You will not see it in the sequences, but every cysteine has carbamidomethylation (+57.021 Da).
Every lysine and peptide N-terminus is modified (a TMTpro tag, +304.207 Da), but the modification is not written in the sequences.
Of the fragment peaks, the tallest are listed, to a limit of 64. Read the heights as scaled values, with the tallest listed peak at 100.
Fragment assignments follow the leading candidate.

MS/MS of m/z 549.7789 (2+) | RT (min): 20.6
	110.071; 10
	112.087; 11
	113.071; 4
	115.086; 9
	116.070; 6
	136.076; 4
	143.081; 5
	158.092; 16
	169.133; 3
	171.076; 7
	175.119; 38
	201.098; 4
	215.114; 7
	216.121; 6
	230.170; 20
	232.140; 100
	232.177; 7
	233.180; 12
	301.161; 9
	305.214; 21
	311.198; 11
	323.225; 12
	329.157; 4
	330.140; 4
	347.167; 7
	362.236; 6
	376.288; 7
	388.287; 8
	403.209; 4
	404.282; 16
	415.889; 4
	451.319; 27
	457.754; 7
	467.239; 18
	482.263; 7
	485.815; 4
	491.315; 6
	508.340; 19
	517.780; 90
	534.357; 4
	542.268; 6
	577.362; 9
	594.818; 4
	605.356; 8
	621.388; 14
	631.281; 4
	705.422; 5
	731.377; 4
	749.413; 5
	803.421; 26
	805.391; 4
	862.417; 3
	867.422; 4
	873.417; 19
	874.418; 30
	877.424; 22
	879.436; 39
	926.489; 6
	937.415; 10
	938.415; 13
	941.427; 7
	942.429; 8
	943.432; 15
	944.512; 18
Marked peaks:
- 175.119: y1
- 232.140: y2
- 347.167: y3
- 404.282: b1
- 491.315: b2
- 605.356: b3
- 867.422: b5
- 158.092: y1-NH3
- 215.114: y2-NH3
- 329.157: y3-H2O
- 330.140: y3-NH3
- 631.281: y6-CH4SO
- 803.421: b5-CH4SO
- 376.288: a1
- 577.362: a3
- 517.780: p-CH4SO(2+)
- 112.087: Imm-R-NH3
- 305.214: intact tag
Rank 1: VSNM(ox)DGR
Assignment confidence: 0.99
Elemental formula: C37[13C]7H76N12[15N]2O16S; Calculated monoisotopic mass: 1097.5460 Da; Error: -2.5 ppm; Species: Homo sapiens

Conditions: Sampled organism(s): Homo sapiens. Cleavage enzyme: trypsin. Note that the data were acquired on Orbitrap Exploris 480 with HCD fragmentation.